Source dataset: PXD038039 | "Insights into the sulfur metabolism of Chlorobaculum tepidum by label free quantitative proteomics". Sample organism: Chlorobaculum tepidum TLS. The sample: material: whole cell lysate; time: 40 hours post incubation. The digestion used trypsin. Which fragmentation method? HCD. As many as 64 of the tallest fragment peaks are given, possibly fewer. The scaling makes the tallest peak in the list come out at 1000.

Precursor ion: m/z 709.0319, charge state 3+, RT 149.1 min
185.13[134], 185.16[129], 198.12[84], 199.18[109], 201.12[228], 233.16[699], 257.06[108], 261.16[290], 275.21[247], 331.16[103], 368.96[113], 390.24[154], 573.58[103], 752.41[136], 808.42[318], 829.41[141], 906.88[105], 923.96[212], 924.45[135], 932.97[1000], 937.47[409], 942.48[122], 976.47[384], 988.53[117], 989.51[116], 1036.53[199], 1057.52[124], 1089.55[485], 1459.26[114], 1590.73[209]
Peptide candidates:
1) FLSLDRDELVESMLSDKK (strong, 90%)
Modifications: none
Formula: C92H153N23O32S
Theoretical neutral mass: 2124.0773 Da
Explained intensity: 73%
Species: Chlorobaculum tepidum
Residues the ladder does not order: S3-E8, S12-S15
Fragment annotation: 201.12 internal-LS | 233.16 a2 | 261.16 b2 | 275.21 y2 | 331.16 internal-SDK | 390.24 y3 | 808.42 y7 | 923.96 y16-H2O 2+ | 924.45 y16-NH3 2+ | 932.97 y16 2+ | 937.47 y8 | 976.47 b8 | 989.51 y17 2+ | 1036.53 y9 | 1089.55 b9